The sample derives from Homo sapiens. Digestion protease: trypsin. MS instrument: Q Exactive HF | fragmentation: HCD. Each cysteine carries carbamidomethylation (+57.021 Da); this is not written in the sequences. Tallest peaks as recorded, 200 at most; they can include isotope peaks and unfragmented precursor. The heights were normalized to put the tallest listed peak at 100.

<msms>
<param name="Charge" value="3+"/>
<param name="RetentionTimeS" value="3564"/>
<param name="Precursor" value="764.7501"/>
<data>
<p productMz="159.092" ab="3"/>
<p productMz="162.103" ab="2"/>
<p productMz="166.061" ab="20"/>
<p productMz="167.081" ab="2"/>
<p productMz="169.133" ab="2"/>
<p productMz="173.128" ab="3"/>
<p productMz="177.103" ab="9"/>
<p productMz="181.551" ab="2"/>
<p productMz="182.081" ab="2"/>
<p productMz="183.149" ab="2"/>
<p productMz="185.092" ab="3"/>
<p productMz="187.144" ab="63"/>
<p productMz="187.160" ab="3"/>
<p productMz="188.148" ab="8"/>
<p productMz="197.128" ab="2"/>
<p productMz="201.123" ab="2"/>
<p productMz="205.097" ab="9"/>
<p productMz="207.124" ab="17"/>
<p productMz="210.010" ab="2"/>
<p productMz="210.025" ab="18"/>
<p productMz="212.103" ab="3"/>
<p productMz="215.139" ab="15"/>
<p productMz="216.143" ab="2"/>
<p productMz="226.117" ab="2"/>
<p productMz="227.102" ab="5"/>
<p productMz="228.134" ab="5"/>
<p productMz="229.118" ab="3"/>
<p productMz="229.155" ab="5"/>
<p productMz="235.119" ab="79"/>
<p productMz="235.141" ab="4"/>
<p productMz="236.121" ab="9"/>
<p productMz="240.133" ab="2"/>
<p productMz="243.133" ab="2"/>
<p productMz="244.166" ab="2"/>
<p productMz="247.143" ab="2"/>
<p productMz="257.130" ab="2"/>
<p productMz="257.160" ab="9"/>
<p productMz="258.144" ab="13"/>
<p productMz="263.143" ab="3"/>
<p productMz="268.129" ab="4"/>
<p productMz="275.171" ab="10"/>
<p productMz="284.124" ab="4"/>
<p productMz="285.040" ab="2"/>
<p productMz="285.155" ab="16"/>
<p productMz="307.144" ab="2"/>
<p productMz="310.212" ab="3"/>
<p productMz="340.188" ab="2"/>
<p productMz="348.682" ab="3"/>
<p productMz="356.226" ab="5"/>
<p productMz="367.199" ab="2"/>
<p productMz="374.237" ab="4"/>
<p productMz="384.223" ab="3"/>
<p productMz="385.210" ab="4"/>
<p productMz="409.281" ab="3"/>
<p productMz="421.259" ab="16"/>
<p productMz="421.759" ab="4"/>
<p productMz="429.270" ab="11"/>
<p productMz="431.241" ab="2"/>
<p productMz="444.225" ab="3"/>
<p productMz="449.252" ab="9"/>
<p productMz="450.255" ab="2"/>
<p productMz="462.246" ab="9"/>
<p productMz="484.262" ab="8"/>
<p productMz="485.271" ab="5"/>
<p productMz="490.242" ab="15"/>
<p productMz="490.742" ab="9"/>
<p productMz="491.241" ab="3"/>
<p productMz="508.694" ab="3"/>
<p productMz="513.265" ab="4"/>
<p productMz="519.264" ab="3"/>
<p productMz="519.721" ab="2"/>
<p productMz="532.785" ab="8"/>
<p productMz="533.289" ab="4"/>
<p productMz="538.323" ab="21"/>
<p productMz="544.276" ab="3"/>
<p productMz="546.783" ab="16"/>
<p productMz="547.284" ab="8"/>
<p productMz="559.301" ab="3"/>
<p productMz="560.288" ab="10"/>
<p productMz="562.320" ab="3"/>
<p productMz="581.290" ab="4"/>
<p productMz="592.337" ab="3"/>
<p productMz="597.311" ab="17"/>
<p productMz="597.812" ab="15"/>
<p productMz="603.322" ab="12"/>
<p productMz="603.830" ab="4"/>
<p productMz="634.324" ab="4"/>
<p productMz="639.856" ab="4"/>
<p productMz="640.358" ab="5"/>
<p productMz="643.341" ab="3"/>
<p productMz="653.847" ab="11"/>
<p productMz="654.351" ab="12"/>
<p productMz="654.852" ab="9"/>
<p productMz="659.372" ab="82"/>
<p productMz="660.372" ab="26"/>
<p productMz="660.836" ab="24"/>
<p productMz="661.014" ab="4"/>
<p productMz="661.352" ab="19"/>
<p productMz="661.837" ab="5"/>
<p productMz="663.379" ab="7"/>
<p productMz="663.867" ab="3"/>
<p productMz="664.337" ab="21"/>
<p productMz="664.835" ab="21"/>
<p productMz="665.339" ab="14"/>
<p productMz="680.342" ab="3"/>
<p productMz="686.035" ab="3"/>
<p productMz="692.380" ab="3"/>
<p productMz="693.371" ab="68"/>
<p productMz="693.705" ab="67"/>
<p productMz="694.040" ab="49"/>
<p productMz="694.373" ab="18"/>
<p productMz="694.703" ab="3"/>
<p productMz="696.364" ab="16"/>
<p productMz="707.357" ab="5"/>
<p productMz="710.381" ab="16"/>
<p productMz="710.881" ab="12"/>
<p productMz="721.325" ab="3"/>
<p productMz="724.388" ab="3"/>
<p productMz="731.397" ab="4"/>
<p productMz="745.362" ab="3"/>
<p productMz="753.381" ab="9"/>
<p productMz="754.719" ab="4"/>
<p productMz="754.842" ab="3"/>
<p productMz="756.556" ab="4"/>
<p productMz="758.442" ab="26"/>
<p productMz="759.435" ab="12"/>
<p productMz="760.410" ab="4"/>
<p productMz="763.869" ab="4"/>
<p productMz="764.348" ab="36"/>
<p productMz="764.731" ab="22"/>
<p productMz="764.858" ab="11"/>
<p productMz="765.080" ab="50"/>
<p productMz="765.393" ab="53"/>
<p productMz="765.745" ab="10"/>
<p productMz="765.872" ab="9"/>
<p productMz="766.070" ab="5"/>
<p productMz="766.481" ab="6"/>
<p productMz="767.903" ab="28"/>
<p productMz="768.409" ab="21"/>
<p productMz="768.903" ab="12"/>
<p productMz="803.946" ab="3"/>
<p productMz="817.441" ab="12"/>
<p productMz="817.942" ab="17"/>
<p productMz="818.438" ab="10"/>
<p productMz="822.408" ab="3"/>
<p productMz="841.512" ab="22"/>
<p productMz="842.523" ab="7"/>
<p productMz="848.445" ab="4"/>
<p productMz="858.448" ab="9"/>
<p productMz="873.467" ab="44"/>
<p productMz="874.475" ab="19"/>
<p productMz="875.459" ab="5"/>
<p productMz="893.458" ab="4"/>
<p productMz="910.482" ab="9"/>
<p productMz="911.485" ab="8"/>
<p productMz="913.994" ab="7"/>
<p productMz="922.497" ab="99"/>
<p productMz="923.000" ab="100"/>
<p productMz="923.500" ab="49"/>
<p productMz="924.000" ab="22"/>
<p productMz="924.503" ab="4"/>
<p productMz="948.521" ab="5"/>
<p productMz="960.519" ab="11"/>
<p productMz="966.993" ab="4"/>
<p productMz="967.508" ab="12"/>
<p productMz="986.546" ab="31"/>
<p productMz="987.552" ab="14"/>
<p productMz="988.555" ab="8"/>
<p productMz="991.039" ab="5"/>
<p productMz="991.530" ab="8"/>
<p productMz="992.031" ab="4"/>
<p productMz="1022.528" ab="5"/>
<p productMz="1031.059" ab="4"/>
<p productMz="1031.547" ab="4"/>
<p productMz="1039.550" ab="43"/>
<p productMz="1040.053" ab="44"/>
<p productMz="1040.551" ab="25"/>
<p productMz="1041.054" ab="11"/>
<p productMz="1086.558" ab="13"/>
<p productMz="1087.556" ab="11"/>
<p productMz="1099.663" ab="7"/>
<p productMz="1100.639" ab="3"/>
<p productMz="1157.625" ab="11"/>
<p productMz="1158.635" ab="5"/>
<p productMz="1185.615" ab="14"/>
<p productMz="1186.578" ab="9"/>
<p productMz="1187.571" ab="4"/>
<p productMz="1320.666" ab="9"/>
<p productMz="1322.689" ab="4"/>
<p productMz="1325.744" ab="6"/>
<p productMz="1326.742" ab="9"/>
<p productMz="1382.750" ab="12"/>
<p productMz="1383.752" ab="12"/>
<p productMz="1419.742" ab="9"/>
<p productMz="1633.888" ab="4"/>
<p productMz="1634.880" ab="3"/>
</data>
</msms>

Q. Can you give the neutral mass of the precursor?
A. In daltons, 2291.228, from (m/z − 1.00728) × 3.

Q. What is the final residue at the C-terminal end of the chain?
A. Lysine, K.

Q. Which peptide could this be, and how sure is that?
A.
* TLPHPNLHGPEILDVPSTVQK, 99%

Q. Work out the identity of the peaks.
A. 923.000 = y(17)^2 isotope, 922.497 = y(17)^2, 659.372 = y(6), 235.119 = int(PH), 693.371 = y(19)^3, 693.705 = y(19)^3 isotope, 187.144 = a(2), 694.040 = y(19)^3 2nd isotope, 923.500 = y(17)^2 2nd isotope, 873.467 = y(8), 1040.053 = y(19)^2 isotope, 1039.550 = y(19)^2, 986.546 = y(9), 767.903 = b(14)^2, 758.442 = y(7), 660.372 = y(6) isotope, 1040.551 = y(19)^2 2nd isotope, 924.000 = y(17)^2 3rd isotope, 768.409 = b(14)^2 isotope, 874.475 = y(8) isotope, 694.373 = y(19)^3 3rd isotope, 207.124 = int(PH-CO), 597.311 = b(11)^2, 817.942 = b(15)^2 isotope, 421.259 = a(4), 710.381 = b(13)^2, 597.812 = b(11)^2 isotope, 215.139 = b(2), 987.552 = y(9) isotope, 258.144 = y(2)-NH3, 710.881 = b(13)^2 isotope, 1382.750 = y(13), 967.508 = b(9), 817.441 = b(15)^2, 654.351 = b(12)^2 isotope, 1383.752 = y(13) isotope, 1041.054 = y(19)^2 3rd isotope, 653.847 = b(12)^2, 818.438 = b(15)^2 2nd isotope, 275.171 = y(2), 1326.742 = y(12) isotope, 449.252 = b(4), 910.482 = b(8), 257.160 = y(2)-H2O, 462.246 = int(HPNL), 236.121 = int(PH) isotope, 654.852 = b(12)^2 2nd isotope, 911.485 = b(8) isotope, 988.555 = y(9) 2nd isotope, 484.262 = b(9)^2, 188.148 = a(2) isotope, 532.785 = b(10)^2, 663.379 = y(12)^2, 913.994 = y(17)-NH3^2, 1325.744 = y(12), 227.102 = int(PE), 228.134 = int(NL), 991.039 = y(18)^2, 1633.888 = b(15), 893.458 = b(8)-NH3, 513.265 = int(PSTVQ), 760.410 = y(14)^2, 374.237 = y(3), 284.124 = int(GPE), 1031.059 = y(19)-NH3^2, 385.210 = int(VPST), 533.289 = b(10)^2 isotope, 1634.880 = b(15) isotope, 519.264 = int(PNLHG), 559.301 = int(PHPNL), 562.320 = y(5), 229.118 = int(LD), 185.092 = int(PS), 173.128 = int(TV-CO), 212.103 = int(PN), 450.255 = b(4) isotope, 431.241 = b(4)-H2O, 340.188 = int(PEI), 216.143 = b(2) isotope, 201.123 = int(TV), 243.133 = int(EI), 197.128 = b(2)-H2O, 167.081 = int(PS-H2O)